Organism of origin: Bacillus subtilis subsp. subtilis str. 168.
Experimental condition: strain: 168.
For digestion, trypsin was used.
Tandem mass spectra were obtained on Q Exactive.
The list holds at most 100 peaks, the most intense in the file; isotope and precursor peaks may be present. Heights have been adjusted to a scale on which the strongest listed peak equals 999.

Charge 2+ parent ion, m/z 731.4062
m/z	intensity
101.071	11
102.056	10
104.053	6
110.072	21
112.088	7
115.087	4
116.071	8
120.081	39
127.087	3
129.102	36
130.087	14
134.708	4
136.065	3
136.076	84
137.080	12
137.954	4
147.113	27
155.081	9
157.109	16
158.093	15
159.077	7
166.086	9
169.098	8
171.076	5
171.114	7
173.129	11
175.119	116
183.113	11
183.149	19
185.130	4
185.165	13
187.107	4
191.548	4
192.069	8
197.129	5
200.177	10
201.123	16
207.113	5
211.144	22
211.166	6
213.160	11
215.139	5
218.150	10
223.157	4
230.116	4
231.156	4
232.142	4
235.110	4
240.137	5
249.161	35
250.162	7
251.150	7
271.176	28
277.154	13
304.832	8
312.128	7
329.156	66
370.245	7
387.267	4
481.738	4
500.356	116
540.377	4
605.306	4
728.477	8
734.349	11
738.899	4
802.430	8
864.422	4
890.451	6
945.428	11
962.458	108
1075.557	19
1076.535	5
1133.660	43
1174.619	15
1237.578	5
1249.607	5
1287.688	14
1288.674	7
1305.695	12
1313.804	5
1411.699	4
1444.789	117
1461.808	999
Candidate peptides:
* RGDLYELDIVLR: high, 99%
Modified residues: none | Bond coverage: 8 of 11 | Protein's organism: Bacillus subtilis | Precursor neutral mass: 1460.798 Da | Residues the ladder does not order: G2-D3, L4-Y5, L7-D8
Assigned peaks: 175.119 -> y1 | 387.267 -> y3 | 500.356 -> y4 | 728.477 -> y6 | 1133.660 -> y9 | 1305.695 -> y11 | 329.156 -> b3 | 605.306 -> b5 | 734.349 -> b6 | 962.458 -> b8 | 481.738 -> b8(2+) | 1075.557 -> b9 | 1174.619 -> b10 | 1287.688 -> b11 | 157.109 -> y1-H2O | 158.093 -> y1-NH3 | 271.176 -> y2-NH3 | 370.245 -> y3-NH3 | 1288.674 -> y11-NH3 | 312.128 -> b3-NH3 | 945.428 -> b8-NH3 | 1461.808 -> p | 102.056 -> imm E | 112.088 -> imm R-NH3 | 136.076 -> imm Y | 137.080 -> imm Y 13C